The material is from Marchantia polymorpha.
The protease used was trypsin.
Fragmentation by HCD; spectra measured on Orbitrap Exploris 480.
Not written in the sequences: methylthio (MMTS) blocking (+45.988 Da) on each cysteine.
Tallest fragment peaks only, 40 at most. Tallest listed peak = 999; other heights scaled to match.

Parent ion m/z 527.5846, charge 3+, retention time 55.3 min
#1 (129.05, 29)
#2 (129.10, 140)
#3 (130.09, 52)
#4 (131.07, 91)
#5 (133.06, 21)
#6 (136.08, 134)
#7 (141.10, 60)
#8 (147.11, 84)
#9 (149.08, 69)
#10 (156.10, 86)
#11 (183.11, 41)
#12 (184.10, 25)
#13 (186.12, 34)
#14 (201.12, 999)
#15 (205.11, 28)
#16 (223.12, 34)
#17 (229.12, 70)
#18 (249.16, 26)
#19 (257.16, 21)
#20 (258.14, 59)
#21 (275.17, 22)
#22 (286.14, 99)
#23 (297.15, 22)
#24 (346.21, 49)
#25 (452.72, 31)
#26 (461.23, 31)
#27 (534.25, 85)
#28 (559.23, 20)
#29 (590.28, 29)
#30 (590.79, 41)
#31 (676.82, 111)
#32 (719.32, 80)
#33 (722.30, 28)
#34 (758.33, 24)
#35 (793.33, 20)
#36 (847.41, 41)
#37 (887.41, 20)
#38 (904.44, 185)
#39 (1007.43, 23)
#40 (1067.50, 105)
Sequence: DIGDIYGKEEDAQK, very high, 99%
Monoisotopic mass: 1579.7366 Da; Precursor mass error: -2.9 ppm; Intensity explained: 80%; Cleavages seen: 12 of 13; Residues the ladder does not order: D1-I2
Explained peaks:
  147.11 y1
  275.17 y2
  346.21 y3
  461.23 y4
  590.28 y5
  719.32 y6
  847.41 y7
  904.44 y8
  452.72 y8++
  1067.50 y9
  534.25 y9++
  590.79 y10++
  676.82 y12++
  229.12 b2
  286.14 b3
  129.10 y1-H2O
  130.09 y1-NH3
  257.16 y2-H2O
  887.41 y8-NH3
  201.12 a2
  258.14 a3
  186.12 GK internal
  136.08 immonium Y